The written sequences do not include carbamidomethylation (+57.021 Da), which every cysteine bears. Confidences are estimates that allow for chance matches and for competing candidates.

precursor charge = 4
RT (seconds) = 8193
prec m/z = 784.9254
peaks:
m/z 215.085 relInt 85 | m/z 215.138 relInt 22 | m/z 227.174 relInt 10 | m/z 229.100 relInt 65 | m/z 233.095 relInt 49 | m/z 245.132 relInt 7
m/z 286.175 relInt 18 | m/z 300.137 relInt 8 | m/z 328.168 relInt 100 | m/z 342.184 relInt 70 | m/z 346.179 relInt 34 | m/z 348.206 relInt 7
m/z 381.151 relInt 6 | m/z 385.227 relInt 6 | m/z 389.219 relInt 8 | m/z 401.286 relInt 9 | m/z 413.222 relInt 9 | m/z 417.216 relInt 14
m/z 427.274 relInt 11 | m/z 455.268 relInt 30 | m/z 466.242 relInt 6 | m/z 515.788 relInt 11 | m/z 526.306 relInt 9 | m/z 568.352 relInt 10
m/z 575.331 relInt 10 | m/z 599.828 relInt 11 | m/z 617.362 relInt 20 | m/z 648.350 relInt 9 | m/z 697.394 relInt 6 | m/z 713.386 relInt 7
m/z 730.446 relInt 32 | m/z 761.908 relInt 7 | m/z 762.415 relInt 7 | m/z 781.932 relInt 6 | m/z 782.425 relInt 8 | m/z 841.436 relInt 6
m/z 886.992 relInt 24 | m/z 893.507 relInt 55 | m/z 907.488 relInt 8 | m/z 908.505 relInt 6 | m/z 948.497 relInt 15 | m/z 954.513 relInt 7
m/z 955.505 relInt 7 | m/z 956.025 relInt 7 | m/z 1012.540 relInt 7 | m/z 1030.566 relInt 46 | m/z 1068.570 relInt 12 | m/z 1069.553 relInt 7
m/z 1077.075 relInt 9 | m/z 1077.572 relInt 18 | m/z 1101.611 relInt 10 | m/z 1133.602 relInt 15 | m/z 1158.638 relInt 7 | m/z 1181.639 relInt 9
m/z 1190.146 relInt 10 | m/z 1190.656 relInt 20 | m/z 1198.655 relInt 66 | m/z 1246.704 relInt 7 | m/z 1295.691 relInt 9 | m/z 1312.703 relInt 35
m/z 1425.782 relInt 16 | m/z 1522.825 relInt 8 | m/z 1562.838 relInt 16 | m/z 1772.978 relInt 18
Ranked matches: {"MTLAPMLLLENHPIHLNPAHYISEIIR": "very strong"}
PTMs: none
Chemical formula: C143H230N38O37S2
Calculated monoisotopic mass: 3135.6726 Da
Precursor error: -0.0 ppm
Matched intensity: 87%
Backbone bonds with an ion: 19 of 26
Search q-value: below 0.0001
Precursor neutral mass: 3135.672 Da
Residues the ladder does not order: M1-T2, P5-M6, N11-H12, P13-I14, S23-E24, I25-R27
Fragment matches: y3 (401.29); y5 (617.36); y6 (730.45); y7 (893.51); y8 (1030.57); y8^2+ (515.79); y9 (1101.61); y10 (1198.66); y10^2+ (599.83); y11 (1312.70); y12 (1425.78); y12^2+ (713.39); y13 (1562.84); y13^2+ (781.93); y15 (1772.98); y15^2+ (886.99); y17^2+ (1012.54); y18^2+ (1077.08); y19^2+ (1133.60); y20^2+ (1190.15); y21^2+ (1246.70); y23^3+ (907.49); b2 (233.10); b3 (346.18); b4 (417.22); y10-NH3 (1181.64); b2-H2O (215.09); b3-H2O (328.17); a4 (389.22); int. TL (215.14); int. LL (227.17); int. PM (229.10); int. ML (245.13); int. TLA (286.18); int. APM (300.14); int. PML (342.18); int. ENH (381.15); int. LAPM (413.22); int. PMLL (455.27); int. PMLLL (568.35); int. PIHLN (575.33); int. PMLLLE (697.39); y18^2+ 13C (1077.57); y20^2+ 13C (1190.66)

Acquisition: In terms of species, the sample is from Glycine max. Sample details: material: leaf; setting: growth chamber, vermiculite; time: 28 days after planting. Enzyme: trypsin. Spectra were acquired on Q Exactive HF.